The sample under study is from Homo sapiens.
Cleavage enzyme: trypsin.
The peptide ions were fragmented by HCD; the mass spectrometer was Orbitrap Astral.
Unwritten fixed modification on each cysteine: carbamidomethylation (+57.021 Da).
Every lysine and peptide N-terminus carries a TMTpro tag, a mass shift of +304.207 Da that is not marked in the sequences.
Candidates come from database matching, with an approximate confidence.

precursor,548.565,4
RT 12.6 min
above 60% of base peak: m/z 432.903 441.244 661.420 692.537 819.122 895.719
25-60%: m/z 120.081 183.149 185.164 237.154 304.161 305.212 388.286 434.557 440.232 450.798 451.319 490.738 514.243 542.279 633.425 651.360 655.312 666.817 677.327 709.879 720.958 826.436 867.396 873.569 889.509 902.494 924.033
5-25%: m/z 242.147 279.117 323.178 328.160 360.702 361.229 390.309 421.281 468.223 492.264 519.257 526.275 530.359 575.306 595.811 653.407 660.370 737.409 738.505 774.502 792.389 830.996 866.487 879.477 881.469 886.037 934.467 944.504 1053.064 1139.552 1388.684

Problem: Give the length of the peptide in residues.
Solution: It contains 17 residues.

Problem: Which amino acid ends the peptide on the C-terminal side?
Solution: It is arginine (R).

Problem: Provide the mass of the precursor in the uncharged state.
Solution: Neutral mass = 4 × (m/z − 1.00728) = 2190.231 Da.

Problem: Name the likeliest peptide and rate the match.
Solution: VSGILVQLPLPDHVDER
Est. probability: 99%

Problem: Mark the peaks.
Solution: 304.161 y2, 305.212 whole tag, 328.160 y5++, 440.232 y11+++, 490.738 y8++, 595.811 y10++, 633.425 a4, 655.312 y5, 661.420 b4, 774.502 b5, 867.396 y7, 873.569 b6

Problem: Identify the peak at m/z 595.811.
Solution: The ion at m/z 595.811 is y10++, corresponding to the last 10 residues (LPLPDHVDER), charge 2+.

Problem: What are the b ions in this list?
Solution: b4, b5 and b6.

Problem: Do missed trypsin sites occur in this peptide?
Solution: Zero.